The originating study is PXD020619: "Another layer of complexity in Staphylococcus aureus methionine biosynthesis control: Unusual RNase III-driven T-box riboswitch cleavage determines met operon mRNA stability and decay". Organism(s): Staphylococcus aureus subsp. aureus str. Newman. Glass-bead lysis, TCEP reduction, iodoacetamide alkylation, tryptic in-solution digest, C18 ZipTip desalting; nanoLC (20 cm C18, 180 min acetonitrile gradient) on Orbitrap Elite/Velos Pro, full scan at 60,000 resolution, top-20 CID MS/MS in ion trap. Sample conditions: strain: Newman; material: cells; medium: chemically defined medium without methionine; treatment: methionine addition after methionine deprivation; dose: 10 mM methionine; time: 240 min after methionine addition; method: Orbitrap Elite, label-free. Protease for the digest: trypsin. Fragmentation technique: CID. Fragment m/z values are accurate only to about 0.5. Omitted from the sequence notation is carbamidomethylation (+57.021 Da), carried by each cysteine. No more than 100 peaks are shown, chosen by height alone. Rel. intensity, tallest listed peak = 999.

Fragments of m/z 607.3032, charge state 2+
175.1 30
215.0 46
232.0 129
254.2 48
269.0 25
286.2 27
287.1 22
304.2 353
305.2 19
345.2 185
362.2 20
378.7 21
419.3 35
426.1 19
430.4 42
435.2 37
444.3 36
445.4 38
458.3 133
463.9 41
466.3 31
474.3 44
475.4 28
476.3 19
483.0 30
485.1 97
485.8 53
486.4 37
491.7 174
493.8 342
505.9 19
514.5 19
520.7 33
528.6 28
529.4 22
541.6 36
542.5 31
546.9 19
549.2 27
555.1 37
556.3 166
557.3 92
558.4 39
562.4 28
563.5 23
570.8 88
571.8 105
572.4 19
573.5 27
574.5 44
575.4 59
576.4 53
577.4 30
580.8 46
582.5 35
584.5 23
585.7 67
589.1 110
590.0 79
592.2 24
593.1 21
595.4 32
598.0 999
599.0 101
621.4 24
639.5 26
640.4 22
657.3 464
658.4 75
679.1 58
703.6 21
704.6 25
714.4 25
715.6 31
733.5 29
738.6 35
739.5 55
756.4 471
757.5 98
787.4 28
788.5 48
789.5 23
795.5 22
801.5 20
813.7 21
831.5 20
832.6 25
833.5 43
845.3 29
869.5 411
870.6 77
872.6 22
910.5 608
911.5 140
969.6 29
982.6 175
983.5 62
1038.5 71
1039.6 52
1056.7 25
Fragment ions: 175.1 is y1; 304.2 is y2; 419.3 is y3; 556.3 is y4; 657.3 is y5; 756.4 is y6; 869.5 is y7; 982.6 is y8; 491.7 is y8²⁺; 571.8 is y9²⁺; 232.0 is b2; 345.2 is b3; 458.3 is b4; 795.5 is b7; 910.5 is b8; 1039.6 is b9; 286.2 is y2-H2O; 430.4 is a4; 598.0 is precursor-H2O²⁺; 757.5 is y6 13C; 870.6 is y7 13C; 911.5 is b8 13C; 983.5 is y8 13C
Peptide call: ACIIVTHDER
Probability correct: 0.99
Alternatives: none close
Modifications: only the fixed ones
Elemental formula: C50H84N16O17S
Matched intensity: 61%
Cleavages seen: 9 of 9
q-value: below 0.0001
Protein match: Putative hemin import ATP-binding protein HrtA (NWMN_0251, A0A0H3KAF4)
Organism: Staphylococcus aureus
Measured neutral mass: 1212.592 Da